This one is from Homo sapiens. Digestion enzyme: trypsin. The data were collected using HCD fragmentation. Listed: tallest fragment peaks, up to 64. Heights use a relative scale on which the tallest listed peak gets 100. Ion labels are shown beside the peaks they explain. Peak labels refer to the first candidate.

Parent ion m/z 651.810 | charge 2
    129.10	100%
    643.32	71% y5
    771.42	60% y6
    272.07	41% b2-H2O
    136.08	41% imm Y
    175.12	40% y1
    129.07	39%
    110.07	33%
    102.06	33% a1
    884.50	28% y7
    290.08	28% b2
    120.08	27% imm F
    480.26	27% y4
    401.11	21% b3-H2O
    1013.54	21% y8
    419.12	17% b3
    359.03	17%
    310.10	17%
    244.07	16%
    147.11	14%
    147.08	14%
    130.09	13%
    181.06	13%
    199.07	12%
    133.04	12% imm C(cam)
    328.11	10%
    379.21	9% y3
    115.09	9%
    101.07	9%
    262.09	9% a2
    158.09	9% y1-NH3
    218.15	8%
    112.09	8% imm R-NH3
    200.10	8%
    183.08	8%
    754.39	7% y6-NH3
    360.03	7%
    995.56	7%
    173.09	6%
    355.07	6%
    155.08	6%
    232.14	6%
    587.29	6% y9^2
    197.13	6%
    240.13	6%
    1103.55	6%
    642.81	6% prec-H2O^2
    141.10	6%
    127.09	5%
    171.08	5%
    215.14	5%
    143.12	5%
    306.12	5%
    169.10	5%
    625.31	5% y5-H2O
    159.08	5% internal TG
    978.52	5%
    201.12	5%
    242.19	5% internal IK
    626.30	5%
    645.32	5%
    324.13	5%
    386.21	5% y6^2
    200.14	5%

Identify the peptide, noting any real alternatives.
EC(+57.02)EIKYTGFR
Match probability: 0.99

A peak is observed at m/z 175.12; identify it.
The peak at m/z 175.12 is y1: the last residue (R), charge 1+.

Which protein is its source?
Core-binding factor subunit beta (CBFB, Q13951), residues 24 to 33.

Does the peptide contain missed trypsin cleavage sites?
No cut occurred after K5, so the count is 1.